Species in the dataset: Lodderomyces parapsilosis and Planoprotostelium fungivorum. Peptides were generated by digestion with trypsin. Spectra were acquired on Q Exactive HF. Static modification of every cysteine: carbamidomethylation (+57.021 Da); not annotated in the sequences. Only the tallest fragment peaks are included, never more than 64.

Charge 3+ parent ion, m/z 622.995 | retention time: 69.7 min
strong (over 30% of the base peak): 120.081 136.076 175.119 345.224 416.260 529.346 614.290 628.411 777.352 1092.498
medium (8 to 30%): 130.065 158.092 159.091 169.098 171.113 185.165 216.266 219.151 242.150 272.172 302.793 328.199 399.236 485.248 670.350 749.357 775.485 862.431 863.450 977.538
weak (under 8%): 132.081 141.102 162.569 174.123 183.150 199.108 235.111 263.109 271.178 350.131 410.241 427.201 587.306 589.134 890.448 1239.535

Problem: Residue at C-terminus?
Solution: It is arginine (R).

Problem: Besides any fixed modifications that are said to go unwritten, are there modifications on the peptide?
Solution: None to report.

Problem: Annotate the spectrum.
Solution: imm F 120.081, imm Y 136.076, y5 529.346, b5 614.290, b6 777.352, y4 416.260, b9 1092.498, y1 175.119, y6 628.411, y3 345.224, y7 775.485, y9 977.538, a6 749.357, y1-NH3 158.092, y4-NH3 399.236, b4 485.248, y3-NH3 328.199, int. IAG 242.150, int. GL 171.113, b7 890.448, y2-NH3 271.178

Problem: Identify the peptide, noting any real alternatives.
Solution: REQAEYISDFVIAGLR
Conf.: 99%